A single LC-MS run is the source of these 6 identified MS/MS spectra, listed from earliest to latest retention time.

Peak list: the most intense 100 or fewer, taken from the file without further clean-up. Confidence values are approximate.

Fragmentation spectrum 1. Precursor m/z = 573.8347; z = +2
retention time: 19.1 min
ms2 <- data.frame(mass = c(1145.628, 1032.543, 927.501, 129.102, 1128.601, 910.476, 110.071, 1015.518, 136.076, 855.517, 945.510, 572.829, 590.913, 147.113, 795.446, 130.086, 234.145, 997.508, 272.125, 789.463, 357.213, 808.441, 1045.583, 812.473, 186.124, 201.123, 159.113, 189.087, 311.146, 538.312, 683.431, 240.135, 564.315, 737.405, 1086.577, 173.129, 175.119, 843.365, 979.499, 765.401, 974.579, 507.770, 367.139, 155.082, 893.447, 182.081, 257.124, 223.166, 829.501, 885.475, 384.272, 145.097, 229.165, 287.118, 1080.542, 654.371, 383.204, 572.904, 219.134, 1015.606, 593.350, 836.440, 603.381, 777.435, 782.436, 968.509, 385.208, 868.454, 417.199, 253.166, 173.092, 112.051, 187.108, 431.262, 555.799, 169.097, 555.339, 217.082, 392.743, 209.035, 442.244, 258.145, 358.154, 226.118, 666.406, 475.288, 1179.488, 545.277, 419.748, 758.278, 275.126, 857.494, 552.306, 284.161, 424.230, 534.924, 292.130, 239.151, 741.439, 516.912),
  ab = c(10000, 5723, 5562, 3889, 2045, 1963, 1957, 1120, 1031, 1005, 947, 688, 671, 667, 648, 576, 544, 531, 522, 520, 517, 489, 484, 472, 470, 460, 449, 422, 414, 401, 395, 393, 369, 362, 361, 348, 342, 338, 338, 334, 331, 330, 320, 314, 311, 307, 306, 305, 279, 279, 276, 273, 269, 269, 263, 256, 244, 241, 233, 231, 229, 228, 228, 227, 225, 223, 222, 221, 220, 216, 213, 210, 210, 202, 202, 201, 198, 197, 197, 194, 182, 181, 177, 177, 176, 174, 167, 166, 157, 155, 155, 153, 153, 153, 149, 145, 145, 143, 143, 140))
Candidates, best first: {"ATGKWKQISK": "90%"}
Observed mass: 1145.655 Da | Order not shown by the fragments: G3-K4, Q7-I8
Fragment assignments: 129.102 (y1-H2O) | 130.086 (y1-NH3) | 145.097 (a2) | 147.113 (y1) | 155.082 (b2-H2O) | 173.092 (b2) | 234.145 (y2) | 475.288 (y4) | 538.312 (y9^2) | 603.381 (y5) | 654.371 (b6-H2O) | 782.436 (b7-H2O) | 789.463 (y6) | 974.579 (y8)

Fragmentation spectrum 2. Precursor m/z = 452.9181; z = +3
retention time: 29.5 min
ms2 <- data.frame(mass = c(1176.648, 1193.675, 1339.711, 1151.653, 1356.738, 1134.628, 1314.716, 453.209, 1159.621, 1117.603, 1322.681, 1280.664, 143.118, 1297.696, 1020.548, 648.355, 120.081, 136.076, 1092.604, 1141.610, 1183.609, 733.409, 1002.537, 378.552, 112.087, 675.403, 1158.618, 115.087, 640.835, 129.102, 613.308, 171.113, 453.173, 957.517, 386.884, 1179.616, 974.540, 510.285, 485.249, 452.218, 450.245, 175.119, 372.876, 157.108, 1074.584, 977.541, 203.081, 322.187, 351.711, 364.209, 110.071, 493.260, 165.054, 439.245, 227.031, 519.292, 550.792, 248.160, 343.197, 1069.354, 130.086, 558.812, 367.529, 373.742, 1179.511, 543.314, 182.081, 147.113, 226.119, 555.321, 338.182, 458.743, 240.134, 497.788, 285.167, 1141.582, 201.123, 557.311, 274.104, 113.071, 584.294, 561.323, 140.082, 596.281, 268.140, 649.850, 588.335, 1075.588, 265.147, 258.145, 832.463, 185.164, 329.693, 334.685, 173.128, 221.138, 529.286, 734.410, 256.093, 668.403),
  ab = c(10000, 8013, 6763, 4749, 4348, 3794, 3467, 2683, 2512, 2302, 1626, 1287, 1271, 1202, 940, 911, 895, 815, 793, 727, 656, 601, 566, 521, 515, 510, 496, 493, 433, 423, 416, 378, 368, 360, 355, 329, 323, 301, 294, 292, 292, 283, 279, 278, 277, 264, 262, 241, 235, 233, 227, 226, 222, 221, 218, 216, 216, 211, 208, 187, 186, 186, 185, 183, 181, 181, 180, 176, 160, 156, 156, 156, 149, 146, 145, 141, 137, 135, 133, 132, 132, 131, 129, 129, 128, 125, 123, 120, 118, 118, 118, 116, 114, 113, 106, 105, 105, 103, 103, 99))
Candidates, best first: {"RQRFRQFRY": "90%"}
Observed mass: 1355.732 Da | Order not shown by the fragments: R1-Q2
Fragment assignments: 112.087 (imm. R-NH3) | 120.081 (imm. F) | 136.076 (imm. Y) | 182.081 (y1) | 221.138 (b3^2) | 268.140 (b2-NH3) | 285.167 (b2) | 338.182 (y2) | 364.209 (b5-NH3^2) | 458.743 (y6^2) | 485.249 (y3) | 510.285 (b7^2) | 588.335 (b4) | 596.281 (y4-NH3) | 613.308 (y4) | 1002.537 (b7-NH3) | 1183.609 (y8-NH3) | 1356.738 (precursor)

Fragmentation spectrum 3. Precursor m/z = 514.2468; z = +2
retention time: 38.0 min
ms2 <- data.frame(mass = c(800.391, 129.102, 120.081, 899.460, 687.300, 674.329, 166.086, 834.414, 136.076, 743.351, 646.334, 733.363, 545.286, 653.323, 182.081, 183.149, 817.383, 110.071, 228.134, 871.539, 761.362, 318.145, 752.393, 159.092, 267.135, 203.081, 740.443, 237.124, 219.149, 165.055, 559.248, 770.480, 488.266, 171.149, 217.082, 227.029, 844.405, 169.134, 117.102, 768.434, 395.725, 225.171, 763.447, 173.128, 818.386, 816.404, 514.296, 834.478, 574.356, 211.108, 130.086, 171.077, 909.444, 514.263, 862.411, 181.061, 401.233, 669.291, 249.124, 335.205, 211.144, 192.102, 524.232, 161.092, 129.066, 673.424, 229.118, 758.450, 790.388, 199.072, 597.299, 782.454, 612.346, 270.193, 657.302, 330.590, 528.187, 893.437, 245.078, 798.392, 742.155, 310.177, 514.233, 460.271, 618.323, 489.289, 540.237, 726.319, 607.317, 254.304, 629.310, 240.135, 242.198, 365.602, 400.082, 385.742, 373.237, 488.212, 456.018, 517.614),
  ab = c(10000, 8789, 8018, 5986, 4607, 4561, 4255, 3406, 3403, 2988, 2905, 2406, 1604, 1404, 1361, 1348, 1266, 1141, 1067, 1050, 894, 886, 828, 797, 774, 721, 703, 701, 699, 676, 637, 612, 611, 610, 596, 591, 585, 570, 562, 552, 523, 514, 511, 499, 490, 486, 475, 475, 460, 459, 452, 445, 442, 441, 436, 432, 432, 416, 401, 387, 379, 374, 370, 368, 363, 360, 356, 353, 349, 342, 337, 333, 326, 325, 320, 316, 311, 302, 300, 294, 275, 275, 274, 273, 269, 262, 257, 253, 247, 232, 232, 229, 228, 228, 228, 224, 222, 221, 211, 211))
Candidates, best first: {"RIMSGESTF": "99%"}
Observed mass: 1026.479 Da | Order not shown by the fragments: R1-I2
Fragment assignments: 120.081 (imm. F) | 166.086 (y1) | 242.198 (a2) | 249.124 (y2-H2O) | 267.135 (y2) | 270.193 (b2) | 373.237 (a3) | 401.233 (b3) | 460.271 (a4) | 488.266 (b4) | 545.286 (b5) | 646.334 (a6) | 657.302 (b6-NH3) | 674.329 (b6) | 733.363 (a7) | 743.351 (b7-H2O) | 761.362 (b7) | 834.414 (a8) | 844.405 (b8-H2O) | 862.411 (b8)

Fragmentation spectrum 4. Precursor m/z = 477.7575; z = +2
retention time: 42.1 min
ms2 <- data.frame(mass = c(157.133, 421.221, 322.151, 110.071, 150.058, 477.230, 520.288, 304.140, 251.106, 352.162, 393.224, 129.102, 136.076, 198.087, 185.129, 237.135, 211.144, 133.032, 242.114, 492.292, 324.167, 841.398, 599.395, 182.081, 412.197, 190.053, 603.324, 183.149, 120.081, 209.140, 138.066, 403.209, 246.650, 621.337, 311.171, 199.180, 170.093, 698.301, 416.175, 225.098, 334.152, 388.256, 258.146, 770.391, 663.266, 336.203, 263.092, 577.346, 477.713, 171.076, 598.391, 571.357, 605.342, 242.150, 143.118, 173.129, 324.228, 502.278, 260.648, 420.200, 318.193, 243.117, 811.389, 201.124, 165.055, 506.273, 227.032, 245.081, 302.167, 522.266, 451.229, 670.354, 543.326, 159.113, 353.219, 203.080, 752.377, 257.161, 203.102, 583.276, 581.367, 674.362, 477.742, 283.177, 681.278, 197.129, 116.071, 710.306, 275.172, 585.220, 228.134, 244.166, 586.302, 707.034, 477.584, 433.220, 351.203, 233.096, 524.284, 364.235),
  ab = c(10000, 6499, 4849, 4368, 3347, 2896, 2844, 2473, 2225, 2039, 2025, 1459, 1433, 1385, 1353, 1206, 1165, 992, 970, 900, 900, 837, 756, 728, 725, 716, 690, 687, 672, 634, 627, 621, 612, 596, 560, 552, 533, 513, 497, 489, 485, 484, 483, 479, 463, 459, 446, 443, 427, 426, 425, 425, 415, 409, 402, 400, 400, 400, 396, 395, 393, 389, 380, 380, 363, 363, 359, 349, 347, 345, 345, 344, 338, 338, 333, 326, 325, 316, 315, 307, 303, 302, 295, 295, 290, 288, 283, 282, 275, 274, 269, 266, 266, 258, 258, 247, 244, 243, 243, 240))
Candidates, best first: {"ALPSHVVTM": "99%"}
Observed mass: 953.500 Da | Order not shown by the fragments: A1-L2, P3-S4
Fragment assignments: 110.071 (imm. H) | 150.058 (y1) | 157.133 (a2) | 185.129 (b2) | 233.096 (y2-H2O) | 251.106 (y2) | 304.140 (internal-PSH-H2O) | 322.151 (internal-PSH) | 324.167 (internal-SHV) | 336.203 (internal-HVV) | 351.203 (b4-H2O) | 421.221 (internal-PSHV) | 506.273 (b5) | 520.288 (internal-PSHVV) | 577.346 (a6) | 586.302 (y5) | 605.342 (b6) | 621.337 (internal-PSHVVT) | 752.377 (y7-H2O) | 770.391 (y7)

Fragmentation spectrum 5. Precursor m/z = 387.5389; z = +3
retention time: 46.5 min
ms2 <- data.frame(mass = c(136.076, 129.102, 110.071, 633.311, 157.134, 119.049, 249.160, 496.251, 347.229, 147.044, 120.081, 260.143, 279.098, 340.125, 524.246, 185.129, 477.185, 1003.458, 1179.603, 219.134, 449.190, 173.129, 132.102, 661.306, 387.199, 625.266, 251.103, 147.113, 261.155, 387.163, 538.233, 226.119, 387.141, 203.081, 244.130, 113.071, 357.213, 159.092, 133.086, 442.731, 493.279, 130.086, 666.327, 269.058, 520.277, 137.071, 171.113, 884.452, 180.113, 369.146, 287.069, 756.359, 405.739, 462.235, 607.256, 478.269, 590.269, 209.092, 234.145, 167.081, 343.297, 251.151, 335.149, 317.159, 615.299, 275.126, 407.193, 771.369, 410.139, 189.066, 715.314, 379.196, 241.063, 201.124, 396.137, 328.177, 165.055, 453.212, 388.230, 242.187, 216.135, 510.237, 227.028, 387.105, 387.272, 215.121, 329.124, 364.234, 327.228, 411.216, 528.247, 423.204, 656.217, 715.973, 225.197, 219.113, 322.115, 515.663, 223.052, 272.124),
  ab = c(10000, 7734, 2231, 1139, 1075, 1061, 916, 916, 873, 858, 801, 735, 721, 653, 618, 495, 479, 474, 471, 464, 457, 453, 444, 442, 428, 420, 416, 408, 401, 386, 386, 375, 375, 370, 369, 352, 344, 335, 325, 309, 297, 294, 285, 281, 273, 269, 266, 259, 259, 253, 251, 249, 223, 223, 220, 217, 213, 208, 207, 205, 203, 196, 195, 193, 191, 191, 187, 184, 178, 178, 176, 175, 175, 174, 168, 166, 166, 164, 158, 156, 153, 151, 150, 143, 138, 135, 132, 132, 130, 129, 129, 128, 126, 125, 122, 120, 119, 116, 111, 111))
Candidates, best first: {"YIKDYMKSI": "99%"}
Observed mass: 1159.595 Da | Order not shown by the fragments: Y1-I2
Fragment assignments: 132.102 (y1) | 136.076 (imm. Y) | 201.124 (y2-H2O) | 219.134 (y2) | 249.160 (a2) | 347.229 (y3) | 357.213 (internal-IKD) | 407.193 (internal-KDY) | 410.139 (internal-DYM) | 423.204 (internal-YMK) | 442.731 (y7^2) | 478.269 (y4) | 510.237 (internal-YMKS) | 520.277 (b4) | 538.233 (internal-KDYM) | 756.359 (y6) | 884.452 (y7)

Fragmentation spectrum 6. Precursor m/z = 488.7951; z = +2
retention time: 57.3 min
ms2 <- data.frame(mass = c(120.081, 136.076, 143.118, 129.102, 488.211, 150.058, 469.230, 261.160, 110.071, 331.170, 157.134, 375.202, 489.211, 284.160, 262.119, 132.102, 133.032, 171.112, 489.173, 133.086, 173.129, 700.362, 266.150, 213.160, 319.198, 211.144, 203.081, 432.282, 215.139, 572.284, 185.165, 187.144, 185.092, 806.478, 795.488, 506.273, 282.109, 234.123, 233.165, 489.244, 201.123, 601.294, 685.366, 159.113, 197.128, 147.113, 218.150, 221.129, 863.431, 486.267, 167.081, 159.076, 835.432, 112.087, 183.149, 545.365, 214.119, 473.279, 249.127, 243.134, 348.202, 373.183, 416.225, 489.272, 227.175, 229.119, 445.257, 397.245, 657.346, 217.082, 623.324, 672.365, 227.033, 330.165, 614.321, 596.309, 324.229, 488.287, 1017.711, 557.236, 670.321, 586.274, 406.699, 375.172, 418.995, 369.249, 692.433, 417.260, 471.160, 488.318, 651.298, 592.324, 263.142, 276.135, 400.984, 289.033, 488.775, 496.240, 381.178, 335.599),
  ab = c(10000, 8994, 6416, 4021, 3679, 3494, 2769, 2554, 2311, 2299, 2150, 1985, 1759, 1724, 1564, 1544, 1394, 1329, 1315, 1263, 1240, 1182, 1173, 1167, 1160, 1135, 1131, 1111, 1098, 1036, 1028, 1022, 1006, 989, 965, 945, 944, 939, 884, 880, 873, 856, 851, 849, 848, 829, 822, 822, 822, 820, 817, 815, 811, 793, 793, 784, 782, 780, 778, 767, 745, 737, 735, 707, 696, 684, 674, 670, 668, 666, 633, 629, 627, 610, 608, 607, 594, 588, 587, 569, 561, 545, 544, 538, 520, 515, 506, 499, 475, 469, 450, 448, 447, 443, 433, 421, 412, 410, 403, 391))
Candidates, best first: {"AVNFLLTAK": "99%"}
Observed mass: 975.576 Da | Order not shown by the fragments: A1-V2
Fragment assignments: 120.081 (imm. F) | 129.102 (y1-H2O) | 143.118 (a2) | 147.113 (y1) | 171.112 (b2) | 201.123 (y2-NH3) | 218.150 (y2) | 319.198 (y3) | 375.202 (internal-NFL) | 432.282 (y4) | 488.287 (internal-NFLL) | 545.365 (y5) | 692.433 (y6) | 806.478 (y7)

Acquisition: The sample comes from Homo sapiens. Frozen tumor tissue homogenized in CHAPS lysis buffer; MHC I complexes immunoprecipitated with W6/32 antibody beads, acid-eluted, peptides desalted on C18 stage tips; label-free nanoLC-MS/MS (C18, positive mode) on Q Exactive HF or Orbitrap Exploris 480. No digest: the peptides were measured without adding a protease.